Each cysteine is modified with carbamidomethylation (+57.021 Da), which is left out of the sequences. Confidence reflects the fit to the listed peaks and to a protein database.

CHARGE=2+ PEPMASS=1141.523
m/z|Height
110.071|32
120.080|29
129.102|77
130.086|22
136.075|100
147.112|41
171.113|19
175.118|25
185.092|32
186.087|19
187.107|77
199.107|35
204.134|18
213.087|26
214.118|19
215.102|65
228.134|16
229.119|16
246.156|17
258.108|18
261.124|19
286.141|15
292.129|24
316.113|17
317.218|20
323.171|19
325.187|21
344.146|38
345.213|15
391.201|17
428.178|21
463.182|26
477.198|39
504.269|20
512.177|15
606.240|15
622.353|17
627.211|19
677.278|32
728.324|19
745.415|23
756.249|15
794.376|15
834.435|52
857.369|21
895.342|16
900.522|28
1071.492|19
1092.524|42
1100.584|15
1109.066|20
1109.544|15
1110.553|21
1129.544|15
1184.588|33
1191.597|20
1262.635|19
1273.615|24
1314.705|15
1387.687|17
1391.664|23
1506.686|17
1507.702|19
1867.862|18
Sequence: DVEAPTYDEAVW(diox)EQIEEVK
Confidence: high, 85%
Mods: dioxidation on W12
Molecular formula: C100H148N22O39
Calculated mass: 2281.0274 Da
Intensity explained: 44%
Precursor neutral mass: 2281.031 Da
What each peak is:
| m/z | ion |
|---|---|
| 129.10 | y(1)-H2O |
| 130.09 | y(1)-NH3 |
| 136.08 | immonium Y |
| 147.11 | y(1) |
| 187.11 | a(2) |
| 215.10 | b(2) |
| 316.11 | internal-DEA |
| 344.15 | b(3) |
| 477.20 | internal-PTYD |
| 504.27 | y(4) |
| 606.24 | internal-PTYDE |
| 677.28 | internal-PTYDEA |
| 745.42 | y(6) |
| 1092.52 | y(8) |
| 1191.60 | y(9) |
| 1262.64 | y(10) |
| 1391.66 | y(11) |
| 1506.69 | y(12) |
| 1507.70 | y(12) 13C |
| 1867.86 | y(15) |

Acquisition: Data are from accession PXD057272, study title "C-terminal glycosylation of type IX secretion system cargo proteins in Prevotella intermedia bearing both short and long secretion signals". The sample was obtained from Prevotella intermedia ATCC 25611 = DSM 20706. Experimental condition: strain: ATCC 25611; medium: brain-heart infusion and tryptic soy broth with hemin, vitamin K and cysteine; time: 24 h growth. Proteins were digested with trypsin. These spectra were measured on Orbitrap Fusion Lumos.